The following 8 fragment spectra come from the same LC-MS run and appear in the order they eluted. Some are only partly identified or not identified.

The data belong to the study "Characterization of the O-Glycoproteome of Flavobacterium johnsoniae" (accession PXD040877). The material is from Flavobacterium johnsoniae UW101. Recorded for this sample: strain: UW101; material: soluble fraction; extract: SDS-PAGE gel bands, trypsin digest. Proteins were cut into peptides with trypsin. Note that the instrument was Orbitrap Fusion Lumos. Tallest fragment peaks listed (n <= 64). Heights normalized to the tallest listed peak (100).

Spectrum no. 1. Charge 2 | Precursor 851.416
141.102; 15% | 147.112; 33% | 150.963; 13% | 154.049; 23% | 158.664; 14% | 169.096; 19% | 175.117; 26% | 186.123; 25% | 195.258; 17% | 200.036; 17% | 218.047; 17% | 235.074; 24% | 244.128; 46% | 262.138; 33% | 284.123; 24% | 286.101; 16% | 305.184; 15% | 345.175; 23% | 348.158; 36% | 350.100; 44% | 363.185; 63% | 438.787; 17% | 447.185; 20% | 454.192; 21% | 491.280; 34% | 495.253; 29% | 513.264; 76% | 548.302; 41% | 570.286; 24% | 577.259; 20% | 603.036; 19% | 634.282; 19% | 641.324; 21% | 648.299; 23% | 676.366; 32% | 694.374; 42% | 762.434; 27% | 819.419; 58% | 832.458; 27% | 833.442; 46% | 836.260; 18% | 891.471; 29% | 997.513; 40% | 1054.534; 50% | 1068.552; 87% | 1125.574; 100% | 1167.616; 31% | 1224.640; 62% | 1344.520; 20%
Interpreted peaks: y1 +K (147.112) | y2 +D (262.138) | y3 +T (363.185) | y4 +K(cam) (548.302) | y6 +TL (762.434) | y7 +E (891.471) | y8 +Y (1054.534) | y9 +A (1125.574) | y10 +V (1224.640) | b2 +SM(ox) (235.074) | b3 +D (350.100) | b5 +KV (577.259) | b6 +A (648.299) | y2-H2O (244.128) | y3-H2O (345.175) | b3-CH4SO (286.101) | b5-CH4SO (513.264) | prec-CH4SO^2+ (819.419)
Best hit: SM(ox)DKVAYETLK(cam)TDK (prob. 70%)

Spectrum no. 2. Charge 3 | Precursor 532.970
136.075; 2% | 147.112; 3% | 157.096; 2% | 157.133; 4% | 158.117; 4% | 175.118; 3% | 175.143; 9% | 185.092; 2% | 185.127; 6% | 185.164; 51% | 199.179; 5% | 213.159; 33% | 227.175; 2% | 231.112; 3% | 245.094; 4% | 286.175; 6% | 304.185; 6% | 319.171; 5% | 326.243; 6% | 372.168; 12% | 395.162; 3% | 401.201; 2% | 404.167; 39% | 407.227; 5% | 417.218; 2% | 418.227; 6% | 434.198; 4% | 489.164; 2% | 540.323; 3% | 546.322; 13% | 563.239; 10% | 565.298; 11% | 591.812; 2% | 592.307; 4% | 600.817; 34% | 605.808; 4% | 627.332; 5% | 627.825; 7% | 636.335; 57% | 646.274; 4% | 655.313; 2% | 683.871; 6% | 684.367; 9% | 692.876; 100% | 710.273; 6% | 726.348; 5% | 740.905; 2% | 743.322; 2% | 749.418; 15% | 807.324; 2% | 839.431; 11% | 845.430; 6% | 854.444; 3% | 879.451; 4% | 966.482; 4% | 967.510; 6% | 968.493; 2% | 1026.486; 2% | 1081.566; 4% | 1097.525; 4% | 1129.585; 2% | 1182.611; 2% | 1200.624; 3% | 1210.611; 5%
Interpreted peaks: none made
Best hit: unassigned

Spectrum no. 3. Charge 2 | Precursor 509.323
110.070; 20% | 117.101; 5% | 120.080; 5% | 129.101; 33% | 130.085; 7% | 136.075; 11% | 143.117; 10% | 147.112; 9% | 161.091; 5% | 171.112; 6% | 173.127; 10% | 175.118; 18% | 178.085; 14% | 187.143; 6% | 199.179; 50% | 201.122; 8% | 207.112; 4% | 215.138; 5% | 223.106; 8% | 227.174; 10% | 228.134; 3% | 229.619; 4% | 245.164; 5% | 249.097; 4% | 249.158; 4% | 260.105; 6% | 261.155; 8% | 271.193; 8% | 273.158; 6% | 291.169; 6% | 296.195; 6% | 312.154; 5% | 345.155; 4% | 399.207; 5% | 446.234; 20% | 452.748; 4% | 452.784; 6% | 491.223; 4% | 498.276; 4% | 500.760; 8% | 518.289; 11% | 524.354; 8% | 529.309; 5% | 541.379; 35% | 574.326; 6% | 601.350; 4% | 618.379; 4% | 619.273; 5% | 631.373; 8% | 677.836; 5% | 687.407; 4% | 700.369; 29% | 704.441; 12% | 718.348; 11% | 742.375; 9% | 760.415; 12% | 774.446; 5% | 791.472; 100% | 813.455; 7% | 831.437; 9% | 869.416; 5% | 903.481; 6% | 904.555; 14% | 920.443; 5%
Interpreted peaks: y1 +R (175.118) | y4 +PLK(me2) (541.379) | y4^2+ (271.193) | y5 +Y (704.441) | y6 +S (791.472) | y7 +I (904.555) | y7^2+ (452.784) | b2 +II (227.174) | b5 +SYP (574.326) | b6 +L (687.407) | y4-NH3 (524.354) | y6-NH3 (774.446) | b3-H2O (296.195) | a2 (199.179) | int IS-CO (173.127) | int IS (201.122) | Y immonium (136.075)
Best hit: IISYPLK(me2)R (prob. 85%)
PTMs: dimethylation on K7
Calculated monoisotopic mass: 1016.6383 Da
Intensity explained: 46%
Cleavages seen: 7 of 7
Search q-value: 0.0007
Order not shown by the fragments: none

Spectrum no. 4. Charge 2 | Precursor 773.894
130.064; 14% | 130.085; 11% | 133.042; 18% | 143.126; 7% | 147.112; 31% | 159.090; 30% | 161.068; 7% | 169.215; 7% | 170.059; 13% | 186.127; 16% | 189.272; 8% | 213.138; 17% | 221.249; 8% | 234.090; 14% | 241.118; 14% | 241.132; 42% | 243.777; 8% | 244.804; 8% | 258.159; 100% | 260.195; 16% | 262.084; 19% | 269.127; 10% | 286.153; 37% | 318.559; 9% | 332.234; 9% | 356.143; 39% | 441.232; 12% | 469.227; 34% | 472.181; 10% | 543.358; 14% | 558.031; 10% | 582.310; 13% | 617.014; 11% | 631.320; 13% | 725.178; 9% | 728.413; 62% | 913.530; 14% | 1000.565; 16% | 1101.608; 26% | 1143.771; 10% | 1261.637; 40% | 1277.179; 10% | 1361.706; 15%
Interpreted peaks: y1 +K (147.112) | y2 +L (260.195) | y6 (728.413) | y8 +GK (913.530) | y9 +S (1000.565) | y10 +T (1101.608) | y11 +C(cam) (1261.637) | y11^2+ (631.320) | b2 +WV (286.153) | y1-NH3 (130.085) | a2 (258.159) | int C(cam)T-CO (234.090) | int PE(me) (241.118) | int C(cam)T (262.084) | int PE(me)D (356.143) | int PE(me)DL (469.227) | int PE(me)DLL (582.310) | C(cam) immonium (133.042) | W immonium (159.090)
Best hit: WVC(cam)TSGKPE(me)DLLK (prob. 80%); WVC(cam)TSGKPED(me)LLK (prob. 5%)

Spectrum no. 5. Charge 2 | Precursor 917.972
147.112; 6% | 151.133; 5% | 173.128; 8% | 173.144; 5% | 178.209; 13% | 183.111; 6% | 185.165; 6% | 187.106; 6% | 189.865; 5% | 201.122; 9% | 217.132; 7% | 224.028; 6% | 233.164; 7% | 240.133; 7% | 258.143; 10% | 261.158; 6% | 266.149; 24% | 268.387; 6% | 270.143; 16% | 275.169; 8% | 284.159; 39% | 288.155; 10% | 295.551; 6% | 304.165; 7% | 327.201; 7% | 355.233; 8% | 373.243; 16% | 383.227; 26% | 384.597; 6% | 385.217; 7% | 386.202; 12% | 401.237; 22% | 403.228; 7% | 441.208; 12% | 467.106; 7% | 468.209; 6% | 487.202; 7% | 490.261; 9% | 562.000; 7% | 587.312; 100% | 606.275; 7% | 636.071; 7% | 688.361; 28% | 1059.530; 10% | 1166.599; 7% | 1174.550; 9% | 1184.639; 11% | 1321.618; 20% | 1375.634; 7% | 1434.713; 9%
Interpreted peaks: none made
Best hit: none found

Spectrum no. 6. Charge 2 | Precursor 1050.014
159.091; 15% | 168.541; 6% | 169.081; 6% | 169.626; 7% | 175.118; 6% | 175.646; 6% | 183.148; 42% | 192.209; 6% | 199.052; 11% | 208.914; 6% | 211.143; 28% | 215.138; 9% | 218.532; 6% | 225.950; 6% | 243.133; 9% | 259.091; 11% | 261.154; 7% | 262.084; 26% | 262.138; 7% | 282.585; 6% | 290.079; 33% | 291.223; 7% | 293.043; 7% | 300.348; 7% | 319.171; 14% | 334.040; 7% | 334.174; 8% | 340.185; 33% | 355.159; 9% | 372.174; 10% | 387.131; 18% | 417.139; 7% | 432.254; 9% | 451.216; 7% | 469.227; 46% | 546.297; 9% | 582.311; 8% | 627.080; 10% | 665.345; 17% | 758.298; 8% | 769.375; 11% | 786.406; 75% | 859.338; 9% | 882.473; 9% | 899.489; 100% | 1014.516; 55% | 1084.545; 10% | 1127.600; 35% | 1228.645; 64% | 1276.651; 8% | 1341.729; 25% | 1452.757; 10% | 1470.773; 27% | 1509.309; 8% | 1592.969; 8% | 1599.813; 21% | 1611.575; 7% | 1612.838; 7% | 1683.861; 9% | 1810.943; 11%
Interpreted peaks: y1 +R (175.118) | y3 +SG (319.171) | y4 +L (432.254) | y5 +N (546.297) | y7 +PE(me) (786.406) | y8 +L (899.489) | y9 +D (1014.516) | y10 +I (1127.600) | y11 +T (1228.645) | y12 +L (1341.729) | y13 +E (1470.773) | y14 +E (1599.813) | b2 +C(cam)E (290.079) | b3 +P (387.131) | b6 +IEE (758.298) | y7-NH3 (769.375) | y13-H2O (1452.757) | a2 (262.084) | int PI-CO (183.148) | int PI (211.143) | int LT (215.138) | int IE (243.133) | int EE (259.091) | int EPI (340.185) | int PE(me)N (355.159) | int IEE (372.174) | int EPIE (469.227) | int PIEEL (582.311)
Best hit: C(cam)EPIEELTIDLPE(me)NLSGR (prob. 90%)
PTMs: carbamidomethylation on C1 and methylation on E13
Calculated monoisotopic mass: 2098.0252 Da
Intensity explained: 74%
Cleavages seen: 14 of 17
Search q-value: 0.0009
Order not shown by the fragments: C1-E2, P12-E13, S16-G17

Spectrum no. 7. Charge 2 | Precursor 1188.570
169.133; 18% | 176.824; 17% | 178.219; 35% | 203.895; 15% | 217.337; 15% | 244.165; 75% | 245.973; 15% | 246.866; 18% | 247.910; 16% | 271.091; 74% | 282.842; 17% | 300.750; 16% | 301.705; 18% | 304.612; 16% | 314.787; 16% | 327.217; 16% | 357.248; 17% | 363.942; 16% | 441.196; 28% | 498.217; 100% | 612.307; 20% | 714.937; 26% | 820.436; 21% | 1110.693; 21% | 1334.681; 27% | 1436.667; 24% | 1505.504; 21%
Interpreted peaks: y2 +PK (244.165) | y3 +I (357.248) | b2 +(+26)-DE (271.091) | b4 +IG (441.196) | b5 +G (498.217)
Best hit: (+26)-DEIGGLLSETNTGEATEFEIPK (prob. 40%)

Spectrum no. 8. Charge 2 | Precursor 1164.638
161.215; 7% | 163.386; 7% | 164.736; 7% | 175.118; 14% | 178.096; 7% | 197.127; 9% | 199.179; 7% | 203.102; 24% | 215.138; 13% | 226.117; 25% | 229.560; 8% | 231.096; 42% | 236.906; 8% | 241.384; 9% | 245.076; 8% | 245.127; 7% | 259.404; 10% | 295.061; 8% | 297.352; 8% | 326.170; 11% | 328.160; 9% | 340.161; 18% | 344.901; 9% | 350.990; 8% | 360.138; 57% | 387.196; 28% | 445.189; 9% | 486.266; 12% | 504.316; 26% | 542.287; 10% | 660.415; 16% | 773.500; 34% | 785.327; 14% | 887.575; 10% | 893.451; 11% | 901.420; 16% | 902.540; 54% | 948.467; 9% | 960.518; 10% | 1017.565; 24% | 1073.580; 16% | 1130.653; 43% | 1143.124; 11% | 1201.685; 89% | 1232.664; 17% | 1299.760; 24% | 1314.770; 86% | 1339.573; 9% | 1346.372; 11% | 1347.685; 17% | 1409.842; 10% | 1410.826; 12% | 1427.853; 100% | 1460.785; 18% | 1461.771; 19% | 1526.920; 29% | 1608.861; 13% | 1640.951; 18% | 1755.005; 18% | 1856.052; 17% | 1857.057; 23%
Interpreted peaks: y4 (504.316) | y5 +R (660.415) | y6 +I (773.500) | y7 +E (902.540) | y8 +D (1017.565) | y9 +L (1130.653) | y10 +A (1201.685) | y11 +L (1314.770) | y12 +L (1427.853) | y13 +V (1526.920) | y14 +N (1640.951) | y15 +N (1755.005) | y16 +T (1856.052) | b2 +TE (231.096) | b3 +E (360.138) | b8 (901.420) | y12-H2O (1409.842) | y12-NH3 (1410.826) | b7-NH3 (785.327) | a2 (203.102) | int LT-H2O (197.127) | int LT (215.138) | int DE (245.076) | int PF (245.127) | int NNV (328.160) | y16 iso1 (1857.057)
Best hit: TEELTNNVLLALDEIRPFLK (prob. 99%)
PTMs: none
Calculated monoisotopic mass: 2327.2737 Da
Intensity explained: 65%
Cleavages seen: 15 of 19
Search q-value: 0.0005
Order not shown by the fragments: T1-E2, P17-K20